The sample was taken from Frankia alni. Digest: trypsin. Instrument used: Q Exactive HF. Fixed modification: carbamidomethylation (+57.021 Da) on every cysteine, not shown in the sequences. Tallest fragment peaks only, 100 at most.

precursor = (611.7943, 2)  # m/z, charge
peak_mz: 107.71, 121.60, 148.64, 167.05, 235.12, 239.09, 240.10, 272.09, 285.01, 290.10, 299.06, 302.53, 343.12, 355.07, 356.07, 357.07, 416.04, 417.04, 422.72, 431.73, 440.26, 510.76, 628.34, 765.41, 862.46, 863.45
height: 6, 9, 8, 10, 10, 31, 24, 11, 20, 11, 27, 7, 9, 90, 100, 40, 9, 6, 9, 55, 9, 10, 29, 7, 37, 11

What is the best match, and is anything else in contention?
#1 SDSAPHSTPAPR | 0.99

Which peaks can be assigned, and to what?
b3-H2O (272.09); b3 (290.10); b4-H2O (343.12); y8-H2O(2+) (422.72); y8(2+) (431.73); y4 (440.26); y10(2+) (510.76); y6 (628.34); y7 (765.41); y8 (862.46)

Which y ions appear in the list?
y4, y6, y7, y8 and y10.

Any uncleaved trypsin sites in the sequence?
Count: 0.